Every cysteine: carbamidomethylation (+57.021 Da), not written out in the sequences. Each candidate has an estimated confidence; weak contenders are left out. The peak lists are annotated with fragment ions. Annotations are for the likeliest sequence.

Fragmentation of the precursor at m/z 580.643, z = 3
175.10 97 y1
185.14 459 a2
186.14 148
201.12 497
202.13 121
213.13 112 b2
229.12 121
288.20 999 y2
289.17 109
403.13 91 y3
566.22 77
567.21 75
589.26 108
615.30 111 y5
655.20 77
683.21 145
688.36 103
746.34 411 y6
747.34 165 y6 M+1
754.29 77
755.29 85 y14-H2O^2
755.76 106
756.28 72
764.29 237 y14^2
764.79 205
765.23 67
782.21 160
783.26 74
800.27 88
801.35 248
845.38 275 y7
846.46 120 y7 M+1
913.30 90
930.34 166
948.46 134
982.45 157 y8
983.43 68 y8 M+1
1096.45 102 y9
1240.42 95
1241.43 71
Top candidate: IVSGGTENHVMLVDLR - high
Theoretical neutral mass: 1738.9036 Da
Matched intensity: 52%
Cleavages seen: 9 of 15
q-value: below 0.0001
Source protein: Serine hydroxymethyltransferase (glyA, Q111H1)
Order not shown by the fragments: I1-V2, S3-E7, L12-V13

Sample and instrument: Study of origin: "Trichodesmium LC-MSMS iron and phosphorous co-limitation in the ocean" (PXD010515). Sample: Trichodesmium erythraeum IMS101. Recorded for this sample: strain: IMS101. Protease used: trypsin. Instrument | Orbitrap Fusion. Fragment masses are of low resolution, good to about 0.5 m/z.